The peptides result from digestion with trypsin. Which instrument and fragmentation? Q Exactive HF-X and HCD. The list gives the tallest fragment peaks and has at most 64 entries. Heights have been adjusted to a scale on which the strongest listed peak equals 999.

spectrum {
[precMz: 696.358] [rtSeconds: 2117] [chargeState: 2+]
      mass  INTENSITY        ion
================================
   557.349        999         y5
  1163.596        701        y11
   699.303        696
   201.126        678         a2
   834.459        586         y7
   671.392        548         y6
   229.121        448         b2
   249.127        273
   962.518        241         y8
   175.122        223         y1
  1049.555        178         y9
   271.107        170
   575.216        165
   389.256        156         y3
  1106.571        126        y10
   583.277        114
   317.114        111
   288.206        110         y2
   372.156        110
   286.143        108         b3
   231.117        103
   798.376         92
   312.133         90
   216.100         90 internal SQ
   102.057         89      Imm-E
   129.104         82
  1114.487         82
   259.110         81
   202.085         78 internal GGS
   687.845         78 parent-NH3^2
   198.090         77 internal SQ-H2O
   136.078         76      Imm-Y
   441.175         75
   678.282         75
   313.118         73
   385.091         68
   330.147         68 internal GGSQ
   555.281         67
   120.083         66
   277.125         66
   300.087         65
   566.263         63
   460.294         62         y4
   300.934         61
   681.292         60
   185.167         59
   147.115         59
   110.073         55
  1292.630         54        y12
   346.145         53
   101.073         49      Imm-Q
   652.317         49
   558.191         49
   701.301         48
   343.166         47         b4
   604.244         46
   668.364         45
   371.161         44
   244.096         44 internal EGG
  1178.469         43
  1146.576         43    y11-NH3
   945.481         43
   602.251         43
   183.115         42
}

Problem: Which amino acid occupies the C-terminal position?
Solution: It is arginine (R).

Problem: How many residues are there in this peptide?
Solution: 13 amino acid residues.

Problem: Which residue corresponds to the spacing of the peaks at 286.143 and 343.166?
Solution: Subtraction gives 57.023, which matches the residue mass of glycine (G) (57.021).

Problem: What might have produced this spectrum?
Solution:
  VEGGSQYNPATIR [high, 99%]

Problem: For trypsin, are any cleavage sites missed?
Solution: Count: 0.